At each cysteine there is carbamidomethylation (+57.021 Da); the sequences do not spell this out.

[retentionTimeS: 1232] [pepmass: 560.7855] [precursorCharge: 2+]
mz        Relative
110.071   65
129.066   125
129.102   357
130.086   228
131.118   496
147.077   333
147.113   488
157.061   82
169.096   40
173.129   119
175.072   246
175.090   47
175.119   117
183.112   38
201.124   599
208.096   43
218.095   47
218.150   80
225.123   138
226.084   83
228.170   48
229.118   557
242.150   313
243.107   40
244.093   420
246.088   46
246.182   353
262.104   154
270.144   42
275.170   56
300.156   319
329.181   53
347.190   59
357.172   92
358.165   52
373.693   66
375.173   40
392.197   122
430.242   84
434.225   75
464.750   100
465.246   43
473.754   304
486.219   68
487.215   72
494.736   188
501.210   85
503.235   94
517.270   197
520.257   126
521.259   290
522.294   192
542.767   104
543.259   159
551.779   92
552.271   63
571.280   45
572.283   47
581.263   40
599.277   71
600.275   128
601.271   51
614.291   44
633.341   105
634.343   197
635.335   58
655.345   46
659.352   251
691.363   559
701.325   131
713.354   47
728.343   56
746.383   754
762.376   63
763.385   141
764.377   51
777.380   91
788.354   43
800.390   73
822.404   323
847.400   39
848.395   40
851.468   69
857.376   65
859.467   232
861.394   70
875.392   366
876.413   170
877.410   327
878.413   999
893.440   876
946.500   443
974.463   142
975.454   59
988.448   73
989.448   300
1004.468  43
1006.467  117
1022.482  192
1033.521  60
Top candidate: SSSLSHFEVK (almost certain)
Formula: C49H77N13O17
Backbone bonds with an ion: 8 of 9
Source protein: Integrin alpha-11 (Itga11, P61622)
Protein's organism: Mus musculus
Observed mass: 1119.556 Da
Ion assignments:
y6: 746.383
y1: 147.113
y8: 946.500
b3-H2O: 244.093
b8: 875.392
y1-H2O: 129.102
y2: 246.182
a2: 147.077
y8++: 473.754
y5: 659.352
b2: 175.072
y7: 859.467
y1-NH3: 130.086
y9++: 517.270
y4: 522.294
b3: 262.104
b9: 974.463
y8-H2O++: 464.750
prec-H2O++: 551.779
int SHFE: 501.210
y7++: 430.242
b2-H2O: 157.061
b6: 599.277
y6++: 373.693
b8-H2O: 857.376
imm. H: 110.071
prec-NH3++: 552.271
b7-H2O: 728.343
y2-H2O: 228.170
a6: 571.280
y8-NH3++: 465.246
b6-H2O: 581.263
a8: 847.400

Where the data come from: The sample was obtained from Mus musculus. Experimental condition: material: primary myoblasts; genotype: floxed control (Tnf flox); time: 2 days differentiation; extract: nuclear protein fraction. Proteins were cut into peptides with trypsin. Fragmentation was carried out by HCD, with Orbitrap Exploris 480 as the instrument.